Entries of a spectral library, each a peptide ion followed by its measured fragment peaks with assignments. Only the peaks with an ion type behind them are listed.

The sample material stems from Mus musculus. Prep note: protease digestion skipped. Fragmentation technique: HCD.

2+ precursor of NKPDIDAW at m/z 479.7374
* 205.097 | 999 y1
* 159.092 | 544 immonium W
* 441.198 | 380 int(PDID)
* 226.119 | 267 b2-NH3
* 512.235 | 233 int(PDIDA)
* 276.134 | 211 y2
* 754.373 | 194 b7
* 243.145 | 185 b2
* 683.336 | 173 b6
* 326.171 | 108 int(PDI)
* 737.345 | 70 b7-NH3
* 187.087 | 67 y1-H2O
* 455.225 | 56 b4
* 568.309 | 55 b5
* 225.135 | 51 b2-H2O
* 698.314 | 50 y6-H2O
* 716.325 | 47 y6
* 726.378 | 43 a7
* 342.172 | 43 b6^2
* 551.282 | 35 b5-NH3
* 666.308 | 23 b6-NH3
Est. probability: 0.99

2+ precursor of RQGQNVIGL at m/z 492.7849
* 683.359 | 999 b6
* 584.290 | 766 b5
* 189.123 | 732 y2
* 796.442 | 439 b7
* 132.102 | 430 y1
* 655.364 | 414 a6
* 768.448 | 317 a7
* 292.649 | 257 b5^2
* 171.113 | 178 y2-H2O
* 853.464 | 172 b8
* 302.208 | 125 y3
* 470.247 | 114 b4
Est. probability: 0.99

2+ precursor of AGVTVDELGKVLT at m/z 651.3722
* 311.172 | 999 b4-H2O
* 228.135 | 828 b3
* 329.182 | 757 b4
* 1069.591 | 702 b11
* 102.056 | 596 y1-H2O
* 874.489 | 572 y8
* 120.066 | 562 y1
* 233.150 | 542 y2
* 240.135 | 504 int(GVT-H2O)
* 410.240 | 470 b5-H2O
* 101.072 | 389 a2
* 517.335 | 369 y5
* 398.277 | 368 int(LGKV)
* 215.139 | 335 y2-H2O
* 970.522 | 328 b10
* 129.066 | 309 b2
* 543.278 | 305 b6
* 258.145 | 289 int(GVT)
* 1074.607 | 276 y10
* 200.140 | 268 a3
* 299.208 | 261 int(LGK)
Est. probability: 0.99

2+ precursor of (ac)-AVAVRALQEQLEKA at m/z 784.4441
* 218.150 | 999 y2
* 1350.741 | 815 b12
* 240.135 | 756 int(EK-H2O)
* 1108.613 | 549 b10
* 851.511 | 423 b8
* 1221.698 | 423 b11
* 980.554 | 374 b9
* 723.453 | 350 b7
* 284.161 | 332 b3
* 213.124 | 300 b2
* 347.193 | 259 y3
* 329.182 | 215 y3-H2O
* 1193.703 | 197 a11
* 775.940 | 191 precursor-H2O^2 13C
* 201.124 | 186 y2-NH3
* 258.109 | 172 int(QE)
* 775.440 | 157 precursor-H2O^2
* 460.277 | 152 y4
* 539.331 | 151 b5
* 258.146 | 135 int(EK)
* 1322.746 | 122 a12
* 243.134 | 104 int(LE)
* 611.352 | 90 b11^2
* 610.369 | 90 b6
* 588.337 | 86 y5
* 240.098 | 84 int(QE-H2O)
* 371.193 | 80 int(LQE)
* 490.781 | 78 b9^2
* 717.380 | 73 y6
* 383.230 | 67 b4
* 426.260 | 66 b8^2
* 353.182 | 62 int(LQE-H2O)
* 952.559 | 61 a9
* 695.458 | 60 a7
* 1080.618 | 57 a10
Est. probability: 0.99